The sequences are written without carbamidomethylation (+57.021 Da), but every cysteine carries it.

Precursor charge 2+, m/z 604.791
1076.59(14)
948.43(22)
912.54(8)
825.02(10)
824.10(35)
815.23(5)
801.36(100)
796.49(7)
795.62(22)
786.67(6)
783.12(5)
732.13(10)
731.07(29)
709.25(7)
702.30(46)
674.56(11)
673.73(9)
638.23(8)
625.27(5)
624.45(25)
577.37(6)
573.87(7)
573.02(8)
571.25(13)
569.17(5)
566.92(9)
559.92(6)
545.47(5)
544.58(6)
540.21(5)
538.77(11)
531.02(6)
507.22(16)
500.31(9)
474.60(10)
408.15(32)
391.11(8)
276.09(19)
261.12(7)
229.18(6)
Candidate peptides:
1. DRDIAMVFQN: 0.99
Mods: none; Chemical formula: C51H81N15O17S; Calculated mass: 1207.5656 Da; Bonds covered: 6 of 9; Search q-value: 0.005; Cleavage: one end was not made by the enzyme
Annotation:
1076.59(14) (b9)
948.43(22) (b8)
912.54(8) (unassigned)
825.02(10) (unassigned)
824.10(35) (unassigned)
815.23(5) (unassigned)
801.36(100) (b7)
796.49(7) (unassigned)
795.62(22) (unassigned)
786.67(6) (unassigned)
783.12(5) (unassigned)
732.13(10) (unassigned)
731.07(29) (unassigned)
709.25(7) (y6)
702.30(46) (b6)
674.56(11) (unassigned)
673.73(9) (unassigned)
638.23(8) (y5)
625.27(5) (unassigned)
624.45(25) (unassigned)
577.37(6) (unassigned)
573.87(7) (unassigned)
573.02(8) (unassigned)
571.25(13) (b5)
569.17(5) (unassigned)
566.92(9) (unassigned)
559.92(6) (unassigned)
545.47(5) (unassigned)
544.58(6) (unassigned)
540.21(5) (unassigned)
538.77(11) (unassigned)
531.02(6) (unassigned)
507.22(16) (y4)
500.31(9) (b4)
474.60(10) (unassigned)
408.15(32) (y3)
391.11(8) (y3-NH3)
276.09(19) (unassigned)
261.12(7) (y2)
229.18(6) (unassigned)

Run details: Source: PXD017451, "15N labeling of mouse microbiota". Recorded for this sample: organism: Mus musculus gut microbiota; material: stool; treatment: 15N-labelled diet; mixture: labelled sample plus unlabelled day 0 reference. Protease for the digest: trypsin. The mass spectrometer used was LTQ Orbitrap Elite, with CID as the fragmentation method. Fragment m/z values are accurate only to about 0.5.